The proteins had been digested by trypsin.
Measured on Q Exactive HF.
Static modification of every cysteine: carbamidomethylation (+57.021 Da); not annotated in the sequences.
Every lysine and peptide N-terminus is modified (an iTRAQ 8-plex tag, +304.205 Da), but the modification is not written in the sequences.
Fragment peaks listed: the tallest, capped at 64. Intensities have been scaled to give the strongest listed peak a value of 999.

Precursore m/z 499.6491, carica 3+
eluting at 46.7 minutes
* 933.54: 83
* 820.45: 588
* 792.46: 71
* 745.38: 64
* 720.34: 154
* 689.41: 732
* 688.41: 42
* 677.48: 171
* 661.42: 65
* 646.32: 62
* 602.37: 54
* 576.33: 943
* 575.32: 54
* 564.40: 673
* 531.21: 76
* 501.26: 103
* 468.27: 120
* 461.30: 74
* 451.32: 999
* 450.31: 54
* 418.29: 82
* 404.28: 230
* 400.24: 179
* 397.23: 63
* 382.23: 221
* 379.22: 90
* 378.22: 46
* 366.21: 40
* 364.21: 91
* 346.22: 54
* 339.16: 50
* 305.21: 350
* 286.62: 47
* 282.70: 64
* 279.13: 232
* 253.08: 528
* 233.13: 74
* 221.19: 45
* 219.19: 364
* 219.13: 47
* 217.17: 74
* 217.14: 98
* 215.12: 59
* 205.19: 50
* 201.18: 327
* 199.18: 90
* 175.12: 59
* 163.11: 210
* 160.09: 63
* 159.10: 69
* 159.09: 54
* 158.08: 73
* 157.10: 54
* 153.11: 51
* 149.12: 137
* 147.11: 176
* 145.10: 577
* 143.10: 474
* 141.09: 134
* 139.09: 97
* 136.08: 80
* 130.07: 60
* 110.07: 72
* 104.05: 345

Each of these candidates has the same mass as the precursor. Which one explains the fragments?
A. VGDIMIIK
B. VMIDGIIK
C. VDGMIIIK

The answer is VGDIMIIK, option A. b and y ions with a match: 10 for A, 7 for B and 8 for C.

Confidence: 0.99
Marked peaks:
ion	m/z
Imm-M	104.05
y2++	282.70
y6+++	346.22
b1+	404.28
y1+	451.32
b2+	461.30
y2+	564.40
b3+	576.33
a4+	661.42
y3+	677.48
b4+	689.41
a5+	792.46
b5+	820.45
b6+	933.54